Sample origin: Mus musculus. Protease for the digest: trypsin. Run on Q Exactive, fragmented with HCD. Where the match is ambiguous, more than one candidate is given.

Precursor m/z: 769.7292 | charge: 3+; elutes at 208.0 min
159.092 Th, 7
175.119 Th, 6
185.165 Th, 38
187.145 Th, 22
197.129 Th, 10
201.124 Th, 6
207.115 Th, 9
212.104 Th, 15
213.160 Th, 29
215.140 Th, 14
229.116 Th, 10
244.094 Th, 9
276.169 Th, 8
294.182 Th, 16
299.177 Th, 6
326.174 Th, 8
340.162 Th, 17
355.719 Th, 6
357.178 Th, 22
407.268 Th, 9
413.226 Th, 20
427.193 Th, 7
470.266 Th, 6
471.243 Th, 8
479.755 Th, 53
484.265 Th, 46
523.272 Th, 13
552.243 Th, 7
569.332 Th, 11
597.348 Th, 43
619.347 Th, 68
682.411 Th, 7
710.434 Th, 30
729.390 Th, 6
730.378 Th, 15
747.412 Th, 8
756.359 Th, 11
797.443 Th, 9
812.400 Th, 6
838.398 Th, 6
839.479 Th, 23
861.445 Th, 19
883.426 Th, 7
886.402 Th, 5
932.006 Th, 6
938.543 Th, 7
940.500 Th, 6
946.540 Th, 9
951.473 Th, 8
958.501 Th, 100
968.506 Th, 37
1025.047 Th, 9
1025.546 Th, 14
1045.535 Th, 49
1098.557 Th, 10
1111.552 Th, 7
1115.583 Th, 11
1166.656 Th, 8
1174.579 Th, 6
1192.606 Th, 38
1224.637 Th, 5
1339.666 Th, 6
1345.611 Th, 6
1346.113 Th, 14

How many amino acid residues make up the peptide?
Its length is 20 residues.

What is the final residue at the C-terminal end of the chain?
Lysine, symbol K.

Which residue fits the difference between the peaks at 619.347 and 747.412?
The two peaks differ by 128.065; this matches glutamine (Q), residue mass 128.059.

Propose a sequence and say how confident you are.
LVIDQIDNGFFSPNQPDLFK (confidence 0.99)

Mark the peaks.
294.182 = y2 +FK, 407.268 = y3 +L, 619.347 = y5 +PD, 747.412 = y6 +Q, 861.445 = y7 +N, 958.501 = y8 +P, 479.755 = y8^2+, 1045.535 = y9 +S, 523.272 = y9^2+, 1192.606 = y10 +F, 1339.666 = y11 +F, 213.160 = b2 +LV, 569.332 = b5 +IDQ, 682.411 = b6 +I, 797.443 = b7 +D, 968.506 = b9 +NG, 1115.583 = b10 +F, 729.390 = y6-H2O, 730.378 = y6-NH3, 940.500 = y8-H2O, 471.243 = y8-NH3^2+, 951.473 = b9-NH3, 1098.557 = b10-NH3, 185.165 = a2, 212.104 = internal PN, 244.094 = internal DQ, 326.174 = internal PDL, 340.162 = internal PNQ, 357.178 = internal IDQ, 427.193 = internal SPNQ, 470.266 = internal IDQI, 552.243 = internal PNQPD

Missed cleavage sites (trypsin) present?
Zero missed sites.

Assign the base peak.
m/z 958.501 = y8; the last 8 residues (PNQPDLFK), charge 1+.

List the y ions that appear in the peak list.
y2, y3, y5, y6, y7, y8, y9, y10 and y11.

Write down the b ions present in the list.
b2, b5, b6, b7, b9 and b10.